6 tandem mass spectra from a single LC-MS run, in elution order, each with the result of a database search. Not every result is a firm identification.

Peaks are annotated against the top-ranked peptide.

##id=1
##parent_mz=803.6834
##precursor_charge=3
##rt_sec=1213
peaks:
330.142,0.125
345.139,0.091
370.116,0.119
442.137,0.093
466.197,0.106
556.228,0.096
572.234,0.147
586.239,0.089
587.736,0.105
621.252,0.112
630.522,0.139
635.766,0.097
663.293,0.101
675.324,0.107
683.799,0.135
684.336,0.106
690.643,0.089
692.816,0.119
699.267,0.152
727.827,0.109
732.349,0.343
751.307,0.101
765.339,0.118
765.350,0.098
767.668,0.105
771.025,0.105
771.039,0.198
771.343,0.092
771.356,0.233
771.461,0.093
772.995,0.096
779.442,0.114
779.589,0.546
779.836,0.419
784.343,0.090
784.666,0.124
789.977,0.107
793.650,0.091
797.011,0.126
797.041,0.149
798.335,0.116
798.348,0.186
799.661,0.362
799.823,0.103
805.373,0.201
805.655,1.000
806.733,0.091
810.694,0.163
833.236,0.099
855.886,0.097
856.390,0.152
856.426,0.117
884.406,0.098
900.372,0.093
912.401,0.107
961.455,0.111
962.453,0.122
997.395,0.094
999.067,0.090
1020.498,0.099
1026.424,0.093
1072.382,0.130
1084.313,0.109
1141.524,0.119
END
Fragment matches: 699.267 y7, 1026.424 y10 +AQQ, 732.349 y14 2+, 961.455 y18 2+, 586.239 b10 2+, 635.766 b11 2+ +V, 727.827 b13 2+ +LA, 855.886 b15 2+ +QQ, 683.799 b12-NH3 2+, 771.025 prec-H3PO4 3+, 771.356 prec-H3PO4 3+ isotope, 856.390 b15 2+ isotope
Peptide call: (-17.03)-QESC(+57.02)SPHHPQVLAQQGSGSS(+79.97)PK
Estimated probability: 0.50
Close rivals: (-17.03)-QESC(+57.02)SPHHPQVLAQQGSGS(+79.97)SPK, 0.20; (-17.03)-QESC(+57.02)SPHHPQVLAQQGS(+79.97)GSSPK, 0.15
Too few site-determining ions to place the modification firmly.
Source protein: Zinc finger protein 687 (ZNF687, Q8N1G0)
Organism: Homo sapiens
Neutral mass: 2408.028 Da

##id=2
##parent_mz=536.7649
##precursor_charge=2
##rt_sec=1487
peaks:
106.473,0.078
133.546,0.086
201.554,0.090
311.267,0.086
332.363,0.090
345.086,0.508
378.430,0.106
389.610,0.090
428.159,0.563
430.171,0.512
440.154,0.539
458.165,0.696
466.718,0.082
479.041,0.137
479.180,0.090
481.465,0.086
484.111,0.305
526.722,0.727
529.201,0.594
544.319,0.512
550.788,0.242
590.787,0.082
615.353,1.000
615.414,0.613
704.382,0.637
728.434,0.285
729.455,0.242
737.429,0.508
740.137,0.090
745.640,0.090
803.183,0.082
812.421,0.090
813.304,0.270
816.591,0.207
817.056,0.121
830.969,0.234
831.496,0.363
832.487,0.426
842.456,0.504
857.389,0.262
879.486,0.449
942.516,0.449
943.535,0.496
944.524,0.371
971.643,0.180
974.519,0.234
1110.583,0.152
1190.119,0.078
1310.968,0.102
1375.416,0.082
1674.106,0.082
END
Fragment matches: 544.319 y5, 615.353 y6 +A, 728.434 y7 +L, 345.086 b2 +TY(+79.97), 458.165 b3 +L, 529.201 b4 +A, 440.154 b3-H2O, 430.171 a3
Peptide call: TY(+79.97)LAGQIAR
Estimated probability: 0.90
Source protein: 28S rRNA (uridine-N(3))-methyltransferase (SPOUT1, Q5T280)
Organism: Homo sapiens
Neutral mass: 1071.515 Da

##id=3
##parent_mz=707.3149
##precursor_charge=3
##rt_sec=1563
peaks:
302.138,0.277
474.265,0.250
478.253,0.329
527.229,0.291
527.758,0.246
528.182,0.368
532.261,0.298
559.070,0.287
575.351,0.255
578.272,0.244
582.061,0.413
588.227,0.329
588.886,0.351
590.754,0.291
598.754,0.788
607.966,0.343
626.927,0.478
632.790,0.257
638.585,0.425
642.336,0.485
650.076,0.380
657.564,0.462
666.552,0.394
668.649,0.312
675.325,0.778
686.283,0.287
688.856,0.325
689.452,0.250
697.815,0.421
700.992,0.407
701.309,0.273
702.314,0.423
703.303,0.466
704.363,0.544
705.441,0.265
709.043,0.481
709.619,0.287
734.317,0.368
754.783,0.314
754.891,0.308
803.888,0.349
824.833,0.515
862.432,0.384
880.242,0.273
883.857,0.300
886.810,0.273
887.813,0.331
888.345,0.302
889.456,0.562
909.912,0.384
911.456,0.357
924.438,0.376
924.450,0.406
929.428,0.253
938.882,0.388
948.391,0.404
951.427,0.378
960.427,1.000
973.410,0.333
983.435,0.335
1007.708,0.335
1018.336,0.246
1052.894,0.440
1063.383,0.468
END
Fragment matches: 474.265 y4, 704.363 y6 +ET, 924.438 y8 +GY, 909.912 y16 2+, 960.427 y17 2+ +T, 302.138 b3 +AET, 598.754 b11 2+, 888.345 b16 2+, 973.410 b18 2+ +GI, 632.790 y12-H3PO4 2+, 803.888 y15-H3PO4 2+, 911.456 y17-H3PO4 2+, 951.427 y17-H2O 2+, 578.272 b12-H3PO4 2+, 701.309 prec-H2O 3+
Peptide call: AETNSRVS(+79.97)GVDGYETEGIR
Estimated probability: 0.80
Close rivals: AETNS(+79.97)RVSGVDGYETEGIR, 0.15
Too few site-determining ions to place the modification firmly.
Source protein: DNA replication licensing factor MCM6 (MCM6, Q14566)
Organism: Homo sapiens
Neutral mass: 2118.923 Da

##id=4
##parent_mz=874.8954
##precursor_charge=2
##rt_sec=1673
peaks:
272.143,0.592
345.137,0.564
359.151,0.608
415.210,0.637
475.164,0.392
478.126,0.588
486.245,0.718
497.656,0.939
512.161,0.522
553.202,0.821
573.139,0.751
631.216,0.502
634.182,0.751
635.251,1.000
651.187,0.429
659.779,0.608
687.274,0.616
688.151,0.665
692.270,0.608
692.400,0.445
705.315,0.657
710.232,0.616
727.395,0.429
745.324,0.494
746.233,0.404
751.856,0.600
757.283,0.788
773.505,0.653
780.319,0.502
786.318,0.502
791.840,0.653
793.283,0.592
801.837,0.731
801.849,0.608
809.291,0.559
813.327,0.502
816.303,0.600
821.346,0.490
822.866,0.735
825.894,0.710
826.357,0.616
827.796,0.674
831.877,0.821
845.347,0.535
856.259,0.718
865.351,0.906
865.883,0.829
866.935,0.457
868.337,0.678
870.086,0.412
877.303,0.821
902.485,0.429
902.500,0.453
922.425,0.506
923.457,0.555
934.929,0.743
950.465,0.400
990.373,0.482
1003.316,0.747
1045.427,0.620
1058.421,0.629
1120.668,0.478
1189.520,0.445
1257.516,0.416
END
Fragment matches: 902.500 y8, 631.216 b5, 746.233 b6 +D, 801.837 b14 2+, 825.894 prec-H3PO4 2+, 865.883 prec-H2O 2+
Peptide call: GKY(+79.97)SDDTPLPTPSYK
Estimated probability: 0.65
Close rivals: GKYS(+79.97)DDTPLPTPSYK, 0.25
Too few site-determining ions to place the modification firmly.
Source protein: Pre-mRNA-splicing factor ATP-dependent RNA helicase PRP16 (DHX38, Q92620)
Organism: Homo sapiens
Neutral mass: 1747.776 Da

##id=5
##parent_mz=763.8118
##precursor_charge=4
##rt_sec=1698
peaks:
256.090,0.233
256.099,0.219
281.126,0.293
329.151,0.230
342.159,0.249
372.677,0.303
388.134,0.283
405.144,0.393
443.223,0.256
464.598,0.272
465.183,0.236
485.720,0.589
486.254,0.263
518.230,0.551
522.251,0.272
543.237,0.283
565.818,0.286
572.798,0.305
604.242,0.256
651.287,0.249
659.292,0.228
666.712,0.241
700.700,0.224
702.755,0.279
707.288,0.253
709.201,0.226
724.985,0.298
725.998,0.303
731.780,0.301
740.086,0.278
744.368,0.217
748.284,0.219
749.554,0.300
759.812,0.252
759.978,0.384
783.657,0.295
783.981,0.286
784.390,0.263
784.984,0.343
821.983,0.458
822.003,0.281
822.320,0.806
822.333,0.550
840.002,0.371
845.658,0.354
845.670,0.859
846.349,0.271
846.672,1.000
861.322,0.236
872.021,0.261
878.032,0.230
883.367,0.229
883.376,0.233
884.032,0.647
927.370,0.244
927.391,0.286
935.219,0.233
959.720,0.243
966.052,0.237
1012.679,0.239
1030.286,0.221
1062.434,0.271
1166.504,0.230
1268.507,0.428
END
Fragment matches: 372.677 y5 2+, 485.720 y7 2+ +PE, 543.237 y8 2+ +D, 707.288 y17 3+, 783.657 y20 3+ +GGD, 821.983 y21 3+ +D, 845.670 y22 3+ +A, 883.367 y23 3+ +L, 749.554 y26 4+ +TDM, 405.144 b4, 518.230 b5 +L, 256.090 b3-H2O, 822.320 y21 3+ isotope
Peptide call: GTDMLADGGDGGEFDREDEDPEY(+79.97)KPTR
Estimated probability: 0.90
Source protein: Chromodomain-helicase-DNA-binding protein 7 (CHD7, Q9P2D1)
Organism: Homo sapiens
Neutral mass: 3051.218 Da

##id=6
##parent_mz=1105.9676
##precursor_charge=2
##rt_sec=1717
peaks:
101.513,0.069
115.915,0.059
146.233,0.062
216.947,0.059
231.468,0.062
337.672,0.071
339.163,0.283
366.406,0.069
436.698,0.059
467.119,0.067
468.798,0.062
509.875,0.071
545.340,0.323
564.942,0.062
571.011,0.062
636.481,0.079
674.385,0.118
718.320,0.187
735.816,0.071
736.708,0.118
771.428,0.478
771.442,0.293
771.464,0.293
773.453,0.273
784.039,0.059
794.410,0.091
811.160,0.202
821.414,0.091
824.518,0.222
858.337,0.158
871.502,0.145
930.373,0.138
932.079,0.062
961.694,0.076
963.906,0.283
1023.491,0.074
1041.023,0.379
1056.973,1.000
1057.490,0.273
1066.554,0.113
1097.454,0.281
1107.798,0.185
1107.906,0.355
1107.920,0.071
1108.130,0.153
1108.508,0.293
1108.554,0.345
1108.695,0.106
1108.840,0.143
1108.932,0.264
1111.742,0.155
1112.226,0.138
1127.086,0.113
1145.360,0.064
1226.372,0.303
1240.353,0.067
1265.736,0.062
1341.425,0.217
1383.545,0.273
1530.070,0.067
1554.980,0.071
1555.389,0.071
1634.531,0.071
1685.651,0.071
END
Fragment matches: 545.340 y4, 674.385 y5 +E, 771.442 y6 +P, 1226.372 b10, 1341.425 b11 +D, 1056.973 prec-H3PO4 2+, 1097.454 prec-NH3 2+
Peptide call: S(+79.97)AYQEYDSDSDVPEELKR
Estimated probability: 0.40
Close rivals: SAYQEY(+79.97)DSDSDVPEELKR, 0.30; SAY(+79.97)QEYDSDSDVPEELKR, 0.10; SAYQEYDS(+79.97)DSDVPEELKR, 0.05
Too few site-determining ions to place the modification firmly.
Source protein: Syndetin (VPS50, Q96JG6)
Organism: Homo sapiens
Neutral mass: 2209.921 Da

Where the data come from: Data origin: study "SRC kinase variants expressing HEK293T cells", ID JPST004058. Sample organism: Homo sapiens. Sample details: strain: HEK293T; material: cell lysate; extract: TiO2 phosphopeptide enrichment. Digestion enzyme: trypsin.